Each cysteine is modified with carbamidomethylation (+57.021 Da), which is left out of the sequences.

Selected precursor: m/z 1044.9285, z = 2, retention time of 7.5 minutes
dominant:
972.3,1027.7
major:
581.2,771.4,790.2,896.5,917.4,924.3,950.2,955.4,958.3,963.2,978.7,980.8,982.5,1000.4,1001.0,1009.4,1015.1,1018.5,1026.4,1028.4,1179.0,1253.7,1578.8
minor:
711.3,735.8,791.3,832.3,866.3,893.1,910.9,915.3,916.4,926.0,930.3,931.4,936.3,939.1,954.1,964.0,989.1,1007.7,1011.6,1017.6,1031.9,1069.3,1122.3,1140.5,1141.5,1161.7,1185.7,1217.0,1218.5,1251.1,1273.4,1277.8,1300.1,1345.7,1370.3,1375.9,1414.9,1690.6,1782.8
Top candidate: NKGVLCSGHGECHCGECK [probable]
Mods: only the fixed ones
Formula: C80H129N29O29S4
Bond coverage: 6 of 17
Source protein: Integrin beta-5 (Itgb5, O70309)
Position in protein: 558-575
Observed mass: 2087.842 Da
Residues whose order the peaks leave open: N1-V4, L5-G8, H9-E11, H13-E16
Peaks accounted for:
  972.3 b17^2
  950.2 y7
  790.2 y6
  1578.8 b14-18
  1782.8 b16
  1273.4 y10
  1690.6 y14
  791.3 y6 M+1

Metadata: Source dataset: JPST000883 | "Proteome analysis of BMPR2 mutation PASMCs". Sample organism: Mus musculus. Proteomic LC-MS/MS on an Orbitrap Fusion with CID fragmentation. Recorded for this sample: material: pulmonary artery smooth muscle cells; genotype: BMPR2 mutant, PERK conditional knockout; treatment: hypoxia. The proteins had been digested by trypsin. Instrument used: Orbitrap Fusion ETD. Fragment masses are of low resolution, good to about 0.5 m/z.